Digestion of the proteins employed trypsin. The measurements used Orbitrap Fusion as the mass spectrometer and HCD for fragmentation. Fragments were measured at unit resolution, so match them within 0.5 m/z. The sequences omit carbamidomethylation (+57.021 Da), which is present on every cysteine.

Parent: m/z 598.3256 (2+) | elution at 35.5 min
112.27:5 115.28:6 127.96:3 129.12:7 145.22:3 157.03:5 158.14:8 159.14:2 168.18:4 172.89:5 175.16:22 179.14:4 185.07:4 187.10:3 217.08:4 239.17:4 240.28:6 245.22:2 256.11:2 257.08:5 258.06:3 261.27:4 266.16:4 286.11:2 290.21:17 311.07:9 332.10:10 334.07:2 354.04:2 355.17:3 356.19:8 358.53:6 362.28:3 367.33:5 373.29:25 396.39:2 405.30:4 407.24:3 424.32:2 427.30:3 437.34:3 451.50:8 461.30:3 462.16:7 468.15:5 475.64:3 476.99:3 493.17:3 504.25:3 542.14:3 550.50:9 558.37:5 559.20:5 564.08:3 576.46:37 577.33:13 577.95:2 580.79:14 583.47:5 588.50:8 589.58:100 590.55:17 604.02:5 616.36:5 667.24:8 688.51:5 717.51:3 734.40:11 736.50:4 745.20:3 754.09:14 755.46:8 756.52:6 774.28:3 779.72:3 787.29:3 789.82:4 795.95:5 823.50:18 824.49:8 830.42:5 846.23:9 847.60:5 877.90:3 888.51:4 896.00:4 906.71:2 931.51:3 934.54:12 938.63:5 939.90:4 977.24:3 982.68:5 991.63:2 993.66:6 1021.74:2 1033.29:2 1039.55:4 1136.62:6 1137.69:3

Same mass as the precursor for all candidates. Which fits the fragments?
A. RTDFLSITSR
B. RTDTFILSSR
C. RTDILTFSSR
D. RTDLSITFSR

Which one? B, RTDTFILSSR.

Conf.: 0.99
Peak assignments: y_1 175.16, y_7 823.50, y_9 1039.55, b_3 373.29, b_6 734.40, b_7 847.60, b_8 934.54, y_1-NH3 158.14, y_3-NH3 332.10, y_5-NH3 558.37, b_2-H2O 240.28, b_3-H2O 355.17, b_3-NH3 356.19, a_1 129.12, parent-H2O++ 589.58, y_7 M+1 824.49